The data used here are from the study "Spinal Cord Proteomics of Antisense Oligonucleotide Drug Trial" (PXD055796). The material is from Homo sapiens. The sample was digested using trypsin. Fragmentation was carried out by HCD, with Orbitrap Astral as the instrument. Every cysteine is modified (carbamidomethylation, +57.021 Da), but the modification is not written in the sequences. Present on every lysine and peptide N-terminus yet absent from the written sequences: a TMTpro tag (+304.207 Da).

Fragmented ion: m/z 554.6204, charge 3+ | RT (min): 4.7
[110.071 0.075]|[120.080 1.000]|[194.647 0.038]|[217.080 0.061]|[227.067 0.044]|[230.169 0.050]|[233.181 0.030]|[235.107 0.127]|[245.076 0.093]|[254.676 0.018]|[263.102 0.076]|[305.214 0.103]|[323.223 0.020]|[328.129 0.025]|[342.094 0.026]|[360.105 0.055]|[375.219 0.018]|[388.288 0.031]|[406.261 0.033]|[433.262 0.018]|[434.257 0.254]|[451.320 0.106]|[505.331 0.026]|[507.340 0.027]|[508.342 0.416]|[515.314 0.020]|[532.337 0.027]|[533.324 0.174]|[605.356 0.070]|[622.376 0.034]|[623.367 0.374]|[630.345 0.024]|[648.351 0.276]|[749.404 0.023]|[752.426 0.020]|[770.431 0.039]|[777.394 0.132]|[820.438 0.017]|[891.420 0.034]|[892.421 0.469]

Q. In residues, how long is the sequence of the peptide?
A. 9 residues in total.

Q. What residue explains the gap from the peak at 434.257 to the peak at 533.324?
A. A difference of 99.067 is observed; it matches valine (V), residue mass 99.068.

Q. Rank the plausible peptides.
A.
1) EVDEDFDGK, probability 99%

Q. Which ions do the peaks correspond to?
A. 120.080 imm F; 892.421 b5; 508.342 y2; 623.367 y3; 648.351 b3; 434.257 b1; 533.324 b2; 777.394 b4; 235.107 DF-CO internal; 451.320 y1; 305.214 tag ion; 245.076 DE internal; 263.102 DF internal; 605.356 y3-H2O; 217.080 DE-CO internal; 360.105 DED internal; 227.067 DE-H2O internal; 770.431 y4; 406.261 a1; 505.331 a2; 342.094 DED-H2O internal; 630.345 b3-H2O; 749.404 a4; 752.426 y4-H2O; 515.314 b2-H2O; 254.676 y2²⁺

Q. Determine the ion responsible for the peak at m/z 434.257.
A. The ion b1 gives the peak at m/z 434.257; it corresponds to the first residue (E), charge 1+.

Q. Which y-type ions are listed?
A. y1, y2, y3 and y4.

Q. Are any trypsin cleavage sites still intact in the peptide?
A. None.